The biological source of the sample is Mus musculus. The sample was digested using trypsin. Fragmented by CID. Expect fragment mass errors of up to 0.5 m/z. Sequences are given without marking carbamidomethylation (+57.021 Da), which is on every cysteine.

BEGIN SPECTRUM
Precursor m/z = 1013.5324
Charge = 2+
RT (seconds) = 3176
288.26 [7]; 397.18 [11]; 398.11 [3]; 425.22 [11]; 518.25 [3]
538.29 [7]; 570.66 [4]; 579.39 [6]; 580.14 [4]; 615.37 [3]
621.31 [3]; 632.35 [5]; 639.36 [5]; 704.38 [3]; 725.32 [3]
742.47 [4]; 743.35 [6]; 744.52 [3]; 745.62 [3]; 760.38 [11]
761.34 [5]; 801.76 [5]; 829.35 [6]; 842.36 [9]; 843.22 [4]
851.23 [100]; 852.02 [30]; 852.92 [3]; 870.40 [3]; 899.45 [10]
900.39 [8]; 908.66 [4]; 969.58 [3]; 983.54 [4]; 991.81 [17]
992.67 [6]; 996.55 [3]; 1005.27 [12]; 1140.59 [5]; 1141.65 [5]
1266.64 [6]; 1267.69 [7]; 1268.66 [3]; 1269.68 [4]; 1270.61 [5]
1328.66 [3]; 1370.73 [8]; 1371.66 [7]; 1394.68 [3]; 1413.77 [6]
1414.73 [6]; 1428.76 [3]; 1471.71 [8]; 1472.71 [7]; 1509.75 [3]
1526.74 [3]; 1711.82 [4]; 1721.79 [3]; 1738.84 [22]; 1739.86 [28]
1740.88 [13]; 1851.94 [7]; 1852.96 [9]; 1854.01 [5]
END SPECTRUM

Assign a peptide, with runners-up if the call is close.
[Gln->pyro-Glu]-QVDVLTTEQLRQNTEIR
Match confidence: 0.99
Lower-ranked matches: none

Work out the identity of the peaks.
851.23 = y14^2, 1739.86 = b15+i, 1738.84 = b15, 760.38 = y6, 425.22 = b4, 397.18 = a4, 899.45 = y7-NH3 or y15-H2O^2, 1852.96 = b16+i, 1370.73 = y11-NH3, 1471.71 = y12-NH3, 288.26 = y2, 1371.66 = y11-NH3+i, 538.29 = b5, 1851.94 = b16, 1472.71 = y12-NH3+i, 1266.64 = b11, 579.39 = y9^2, 743.35 = y6-NH3, 1140.59 = y9-NH3, 639.36 = b6, 632.35 = y5, 761.34 = y6+i, 1269.68 = y10-NH3, 742.47 = y6-H2O, 908.66 = y15^2, 615.37 = y5-NH3, 744.52 = y6-NH3+i, 969.58 = a9, 621.31 = b6-H2O, 518.25 = y4, 1721.79 = b15-NH3, 1394.68 = b12

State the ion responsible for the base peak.
m/z 851.23 is y14^2: the last 14 residues (VLTTEQLRQNTEIR), charge 2+.

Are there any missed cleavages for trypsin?
Yes, 1; the enzyme did not cut after R11.